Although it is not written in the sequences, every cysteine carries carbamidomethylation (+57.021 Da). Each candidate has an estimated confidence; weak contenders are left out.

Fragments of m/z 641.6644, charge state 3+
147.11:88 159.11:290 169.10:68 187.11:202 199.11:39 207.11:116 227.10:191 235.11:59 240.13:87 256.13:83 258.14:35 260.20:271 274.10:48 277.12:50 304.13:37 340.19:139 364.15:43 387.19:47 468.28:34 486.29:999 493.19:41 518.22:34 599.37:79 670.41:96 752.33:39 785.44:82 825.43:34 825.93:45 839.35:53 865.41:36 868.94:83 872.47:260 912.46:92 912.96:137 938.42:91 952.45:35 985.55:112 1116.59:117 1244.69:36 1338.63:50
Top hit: VSSFEEKMISDAIPELK
Posterior probability: 99%
Mods: none; Theoretical neutral mass: 1921.9707 Da; Precursor error: +0.4 ppm; Bond coverage: 13 of 16; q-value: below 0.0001; From protein: Malate dehydrogenase, mitochondrial (MDH2, P40926); Residues the ladder does not order: F4-E6, P14-E15
Peak identities: 147.11 (y1+), 159.11 (a2+), 169.10 (b2-H2O+), 187.11 (b2+), 199.11 (int. PE-CO), 207.11 (int. SF-CO), 227.10 (int. PE), 235.11 (int. SF), 240.13 (int. EK-H2O), 256.13 (b3-H2O+), 258.14 (int. EK), 260.20 (y2+), 274.10 (int. SDA), 277.12 (int. FE), 340.19 (int. IPE), 364.15 (int. SFE), 387.19 (int. EEK), 468.28 (y4-H2O+), 486.29 (y4+), 493.19 (int. SFEE), 518.22 (int. EEKM), 599.37 (y5+), 670.41 (y6+), 785.44 (y7+), 825.43 (y14++), 825.93 (y14++ isotope), 868.94 (y15++), 872.47 (y8+), 912.46 (y16++), 912.96 (y16++ isotope), 938.42 (b8+), 985.55 (y9+), 1116.59 (y10+), 1244.69 (y11+)

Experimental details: Species listed for the study: Homo sapiens and Mus musculus. Proteolytic enzyme: trypsin. Acquired on Q Exactive.